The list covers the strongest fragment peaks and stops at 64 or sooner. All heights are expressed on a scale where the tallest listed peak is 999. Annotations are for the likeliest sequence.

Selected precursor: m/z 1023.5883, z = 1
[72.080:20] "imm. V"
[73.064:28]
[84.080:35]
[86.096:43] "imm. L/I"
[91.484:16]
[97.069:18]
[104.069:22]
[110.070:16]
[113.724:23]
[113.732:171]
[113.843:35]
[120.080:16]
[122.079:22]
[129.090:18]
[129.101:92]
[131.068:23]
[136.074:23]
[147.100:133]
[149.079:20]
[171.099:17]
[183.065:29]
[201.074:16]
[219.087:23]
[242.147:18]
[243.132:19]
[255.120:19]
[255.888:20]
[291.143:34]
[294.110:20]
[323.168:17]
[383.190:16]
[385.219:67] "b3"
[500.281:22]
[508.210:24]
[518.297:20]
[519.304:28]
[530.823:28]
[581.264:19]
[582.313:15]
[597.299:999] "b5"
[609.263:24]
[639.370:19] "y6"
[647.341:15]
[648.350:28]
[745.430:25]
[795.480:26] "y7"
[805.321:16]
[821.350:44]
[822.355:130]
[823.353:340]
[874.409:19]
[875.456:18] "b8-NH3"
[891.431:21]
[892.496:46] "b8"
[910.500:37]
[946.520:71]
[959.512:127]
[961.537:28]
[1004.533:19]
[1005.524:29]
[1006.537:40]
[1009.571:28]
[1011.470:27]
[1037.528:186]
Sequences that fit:
#1 VERPDPVVL: 0.95
Elemental formula: C46H78N12O14
Share of listed intensity explained: 34%
Protein's organism: Homo sapiens
Precursor neutral mass: 1022.581 Da

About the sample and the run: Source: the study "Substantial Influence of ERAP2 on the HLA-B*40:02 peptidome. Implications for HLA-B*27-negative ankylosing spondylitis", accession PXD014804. Organism: Homo sapiens. Experimental condition: strain: HMy2.C1R transfected with HLA-B*40:02; material: B lymphoblastoid cells; extract: HLA class I-bound peptides (W6/32 immunoaffinity, acid elution). No protease digestion was performed before the peptides were measured. The measurements used Q Exactive as the mass spectrometer and HCD for fragmentation.